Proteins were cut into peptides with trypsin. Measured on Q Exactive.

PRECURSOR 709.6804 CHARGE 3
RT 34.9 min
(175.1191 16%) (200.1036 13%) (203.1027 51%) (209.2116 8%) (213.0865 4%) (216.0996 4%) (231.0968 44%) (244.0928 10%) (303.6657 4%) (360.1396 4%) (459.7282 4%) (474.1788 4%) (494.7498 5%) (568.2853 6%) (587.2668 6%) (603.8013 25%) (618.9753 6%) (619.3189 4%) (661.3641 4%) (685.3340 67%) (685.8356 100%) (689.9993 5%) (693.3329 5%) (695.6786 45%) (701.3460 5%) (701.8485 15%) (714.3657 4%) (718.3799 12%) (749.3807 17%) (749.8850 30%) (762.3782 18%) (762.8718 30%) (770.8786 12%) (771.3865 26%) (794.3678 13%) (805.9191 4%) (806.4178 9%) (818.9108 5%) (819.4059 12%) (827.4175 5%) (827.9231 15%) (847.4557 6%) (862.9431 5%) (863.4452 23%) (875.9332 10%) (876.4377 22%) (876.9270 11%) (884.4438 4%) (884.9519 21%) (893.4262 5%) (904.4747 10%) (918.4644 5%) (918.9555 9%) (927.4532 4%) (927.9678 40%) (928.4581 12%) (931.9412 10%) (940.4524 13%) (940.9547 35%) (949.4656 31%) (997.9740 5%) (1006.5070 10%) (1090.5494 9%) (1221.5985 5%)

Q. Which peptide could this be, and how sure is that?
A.
#1 TEENLK(+43.01)YAFAGESQANRR [probable, 90%]

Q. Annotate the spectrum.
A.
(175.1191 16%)[y1] (200.1036 13%)[?] (203.1027 51%)[a2] (209.2116 8%)[?] (213.0865 4%)[b2-H2O] (216.0996 4%)[?] (231.0968 44%)[b2] (244.0928 10%)[?] (303.6657 4%)[?] (360.1396 4%)[b3] (459.7282 4%)[?] (474.1788 4%)[b4] (494.7498 5%)[y9++] (568.2853 6%)[y10++] (587.2668 6%)[b5] (603.8013 25%)[y11++] (618.9753 6%)[?] (619.3189 4%)[?] (661.3641 4%)[?] (685.3340 67%)[y12++] (685.8356 100%)[y12++ 13C] (689.9993 5%)[?] (693.3329 5%)[?] (695.6786 45%)[?] (701.3460 5%)[?] (701.8485 15%)[?] (714.3657 4%)[y6-NH3] (718.3799 12%)[?] (749.3807 17%)[?] (749.8850 30%)[?] (762.3782 18%)[y13-NH3++] (762.8718 30%)[?] (770.8786 12%)[y13++] (771.3865 26%)[?] (794.3678 13%)[?] (805.9191 4%)[?] (806.4178 9%)[?] (818.9108 5%)[y14-NH3++] (819.4059 12%)[?] (827.4175 5%)[y14++] (827.9231 15%)[?] (847.4557 6%)[?] (862.9431 5%)[?] (863.4452 23%)[?] (875.9332 10%)[y15-NH3++] (876.4377 22%)[?] (876.9270 11%)[?] (884.4438 4%)[y15++] (884.9519 21%)[?] (893.4262 5%)[?] (904.4747 10%)[?] (918.4644 5%)[?] (918.9555 9%)[?] (927.4532 4%)[?] (927.9678 40%)[?] (928.4581 12%)[?] (931.9412 10%)[?] (940.4524 13%)[y16-NH3++] (940.9547 35%)[?] (949.4656 31%)[?] (997.9740 5%)[?] (1006.5070 10%)[?] (1090.5494 9%)[?] (1221.5985 5%)[?]